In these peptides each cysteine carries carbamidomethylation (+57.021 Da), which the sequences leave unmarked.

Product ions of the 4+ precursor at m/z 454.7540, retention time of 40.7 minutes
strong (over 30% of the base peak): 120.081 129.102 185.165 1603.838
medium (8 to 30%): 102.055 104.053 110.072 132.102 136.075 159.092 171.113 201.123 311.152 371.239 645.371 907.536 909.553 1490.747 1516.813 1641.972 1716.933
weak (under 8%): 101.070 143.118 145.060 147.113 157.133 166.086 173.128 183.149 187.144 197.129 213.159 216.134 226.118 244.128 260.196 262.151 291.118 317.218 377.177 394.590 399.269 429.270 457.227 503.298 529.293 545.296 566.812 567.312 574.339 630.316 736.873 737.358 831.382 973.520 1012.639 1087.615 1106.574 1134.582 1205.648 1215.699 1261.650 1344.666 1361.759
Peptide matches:
* VLSGEDKSNIKAAWGKI (99%)
Mods: none
Chemical formula: C81H134N22O25
Calculated monoisotopic mass: 1814.9890 Da
Share of listed intensity explained: 31%
Bonds covered: 10 of 16
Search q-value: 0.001
Precursor neutral mass: 1814.987 Da
Order taken from the database: G4-K7, S8-K11
Identified fragments:
mz,ion
102.055,immonium E
132.102,y1
159.092,immonium W
185.165,a2
213.159,b2
260.196,y2
317.218,y3
503.298,y4
574.339,y5
645.371,y6
1087.615,y10
1516.813,y14
1603.838,y15
1716.933,y16

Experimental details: Species: Mus musculus. Sample details: extract: 80% acetonitrile supernatant, HLB solid phase extraction, reduced and alkylated peptides. The peptides went into the measurement without being digested by a protease. Which instrument? Q Exactive.